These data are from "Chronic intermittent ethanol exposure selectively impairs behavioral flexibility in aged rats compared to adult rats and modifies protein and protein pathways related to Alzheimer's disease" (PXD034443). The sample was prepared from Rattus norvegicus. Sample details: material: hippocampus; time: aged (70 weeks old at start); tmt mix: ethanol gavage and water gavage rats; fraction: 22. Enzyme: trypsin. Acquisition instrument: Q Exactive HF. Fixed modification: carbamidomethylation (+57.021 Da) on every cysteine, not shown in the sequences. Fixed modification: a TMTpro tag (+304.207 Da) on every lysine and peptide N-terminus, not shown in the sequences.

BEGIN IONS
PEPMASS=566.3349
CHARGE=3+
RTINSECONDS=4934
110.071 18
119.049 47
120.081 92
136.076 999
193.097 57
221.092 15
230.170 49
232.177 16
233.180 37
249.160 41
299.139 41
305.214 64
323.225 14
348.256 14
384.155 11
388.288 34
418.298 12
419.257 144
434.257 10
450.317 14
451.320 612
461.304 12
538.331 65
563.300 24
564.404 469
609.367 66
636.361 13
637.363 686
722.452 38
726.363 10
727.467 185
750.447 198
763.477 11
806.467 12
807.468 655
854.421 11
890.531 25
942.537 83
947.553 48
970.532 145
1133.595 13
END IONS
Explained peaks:
136.08 immonium Y
637.36 b3
807.47 b5
451.32 y1
564.40 y2
750.45 b4
727.47 y3
970.53 b6
419.26 b1
120.08 immonium F
942.54 a6
609.37 a3
538.33 a2
305.21 tag ion
193.10 internal GY-CO
947.55 y5
722.45 a4
890.53 y4
221.09 internal GY
1133.60 b7
384.16 internal GYY
Top hit: NFAIGYYLK
Probability: 0.99
Not ruled out: none close
Molecular formula: C70[13C]14H127N13[15N]4O19
Calculated monoisotopic mass: 1695.9845 Da
Precursor mass error: -1.0 ppm
Explained intensity: 91%
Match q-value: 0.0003
Species: Rattus norvegicus
Observed mass: 1695.983 Da
Order taken from the database: F2-A3